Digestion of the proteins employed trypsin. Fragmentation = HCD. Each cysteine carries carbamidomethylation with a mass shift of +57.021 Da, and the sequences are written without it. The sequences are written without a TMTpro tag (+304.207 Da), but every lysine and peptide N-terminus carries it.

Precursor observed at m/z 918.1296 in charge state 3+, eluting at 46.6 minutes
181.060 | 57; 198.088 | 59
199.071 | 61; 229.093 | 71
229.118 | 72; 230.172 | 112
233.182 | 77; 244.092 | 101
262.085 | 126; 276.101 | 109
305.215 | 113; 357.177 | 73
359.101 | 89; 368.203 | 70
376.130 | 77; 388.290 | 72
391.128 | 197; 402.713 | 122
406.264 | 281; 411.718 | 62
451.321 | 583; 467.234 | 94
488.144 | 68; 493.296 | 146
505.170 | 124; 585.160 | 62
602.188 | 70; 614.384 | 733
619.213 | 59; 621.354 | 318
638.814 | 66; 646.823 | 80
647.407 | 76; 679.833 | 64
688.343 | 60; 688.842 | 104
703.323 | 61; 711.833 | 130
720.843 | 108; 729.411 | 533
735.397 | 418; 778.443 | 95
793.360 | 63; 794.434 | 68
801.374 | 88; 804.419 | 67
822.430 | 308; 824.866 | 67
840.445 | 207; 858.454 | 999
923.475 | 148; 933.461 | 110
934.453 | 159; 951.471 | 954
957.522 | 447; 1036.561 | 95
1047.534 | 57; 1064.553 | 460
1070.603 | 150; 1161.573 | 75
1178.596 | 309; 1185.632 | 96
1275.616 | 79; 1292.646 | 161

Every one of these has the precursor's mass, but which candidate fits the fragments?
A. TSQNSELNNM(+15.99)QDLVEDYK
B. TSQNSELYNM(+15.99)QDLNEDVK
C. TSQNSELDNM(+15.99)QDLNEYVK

Result: A, TSQNSELNNM(+15.99)QDLVEDYK. Matches (b and y ions) = 16 for A, 8 for B and 8 for C.

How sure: firm
Explained peaks:
y4: 858.454
b6: 951.471
y2: 614.384
y1: 451.321
y3: 729.411
b7: 1064.553
y5: 957.522
b4: 735.397
b3: 621.354
b8: 1178.596
b5: 822.430
b1: 406.264
y4-18: 840.445
internal M(+15.99)QD: 391.128
b9: 1292.646
b6-17: 934.453
y6: 1070.603
a6: 923.475
b2: 493.296
internal NM(+15.99): 262.085
internal NM(+15.99)QD: 505.170
tag ion: 305.215
b6-18: 933.461
internal M(+15.99)Q: 276.101
internal QD: 244.092
y7: 1185.632
a7: 1036.561
b9-17: 1275.616
internal NNM(+15.99): 376.130
b8-17: 1161.573
internal ELN: 357.177
internal DL: 229.118
internal NN: 229.093
a5: 794.434
b5-18: 804.419
b7-17: 1047.534